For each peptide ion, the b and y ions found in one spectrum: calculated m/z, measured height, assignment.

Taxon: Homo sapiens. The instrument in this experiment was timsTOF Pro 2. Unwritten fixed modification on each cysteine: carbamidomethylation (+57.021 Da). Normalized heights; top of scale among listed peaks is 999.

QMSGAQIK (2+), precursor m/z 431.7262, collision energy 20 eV
388.255 227 y_3+
459.293 393 y_4+
475.197 410 b_5+
516.314 533 y_5+
603.255 335 b_6+
603.346 999 y_6+
734.387 502 y_7+

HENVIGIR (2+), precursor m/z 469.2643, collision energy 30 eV
267.109 160 b_2+
345.224 324 y_3+
381.152 236 b_3+
458.309 192 y_4+
480.220 374 b_4+
557.377 299 y_5+
593.304 171 b_5+
650.326 201 b_6+
671.420 979 y_6+
763.410 125 b_7+
800.462 999 y_7+

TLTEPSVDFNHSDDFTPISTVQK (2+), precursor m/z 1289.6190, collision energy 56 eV
562.320 999 y_5+
728.383 427 b_7+
772.456 624 y_7+
843.409 592 b_8+
873.504 467 y_8+
1020.572 690 y_9+
1328.612 309 b_12+
1337.658 545 y_12+

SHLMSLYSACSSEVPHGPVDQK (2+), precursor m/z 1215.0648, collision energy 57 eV
338.182 466 b_3+
469.223 562 b_4+
586.320 999 y_5+
643.341 850 y_6+
669.339 528 b_6+
832.402 115 b_7+
877.453 485 y_8+
976.521 331 y_9+
1552.677 183 b_14+
1597.728 115 y_15+

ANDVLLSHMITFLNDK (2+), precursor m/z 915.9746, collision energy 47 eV
301.114 856 b_3+
400.183 726 b_4+
489.267 999 y_4+
513.267 843 b_5+
850.442 454 b_8+